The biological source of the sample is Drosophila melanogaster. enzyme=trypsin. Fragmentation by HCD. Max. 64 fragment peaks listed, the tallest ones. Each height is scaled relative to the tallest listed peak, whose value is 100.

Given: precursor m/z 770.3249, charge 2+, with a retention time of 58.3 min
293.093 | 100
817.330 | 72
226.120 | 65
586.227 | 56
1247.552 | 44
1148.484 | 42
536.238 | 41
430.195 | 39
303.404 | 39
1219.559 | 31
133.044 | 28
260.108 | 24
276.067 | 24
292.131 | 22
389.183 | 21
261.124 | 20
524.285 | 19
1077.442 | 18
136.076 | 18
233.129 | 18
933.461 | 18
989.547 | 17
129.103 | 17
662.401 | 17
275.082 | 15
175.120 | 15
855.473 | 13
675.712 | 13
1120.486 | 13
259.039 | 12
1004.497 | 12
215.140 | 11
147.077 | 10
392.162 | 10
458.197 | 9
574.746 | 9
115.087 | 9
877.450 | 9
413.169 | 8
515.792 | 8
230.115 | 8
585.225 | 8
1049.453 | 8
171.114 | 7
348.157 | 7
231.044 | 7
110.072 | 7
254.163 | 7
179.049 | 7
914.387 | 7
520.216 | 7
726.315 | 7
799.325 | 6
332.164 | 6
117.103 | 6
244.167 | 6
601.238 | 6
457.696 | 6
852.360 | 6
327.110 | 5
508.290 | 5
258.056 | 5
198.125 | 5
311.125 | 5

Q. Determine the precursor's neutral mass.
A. 1538.635 Da = 2 × (m/z − 1.00728).

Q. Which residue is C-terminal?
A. N, that is, asparagine.

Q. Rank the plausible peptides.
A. RPSSNC[Carbamidomethyl]DPYAVC[Carbamidomethyl]N
Match probability: 99%
Lower-ranked matches: nothing close

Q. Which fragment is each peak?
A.
293.093 → y2 +C[Carbamidomethyl]N
392.162 → y3 +V
254.163 → b2 +RP
817.330 → b7
914.387 → b8 +P
457.696 → b8^2
1077.442 → b9 +Y
1148.484 → b10 +A
574.746 → b10^2
1247.552 → b11 +V
275.082 → y2-18
276.067 → y2-17
799.325 → b7-18
1049.453 → a9
1120.486 → a10
1219.559 → a11
332.164 → int. PYA
133.044 → C(cam) immonium
136.076 → Y immonium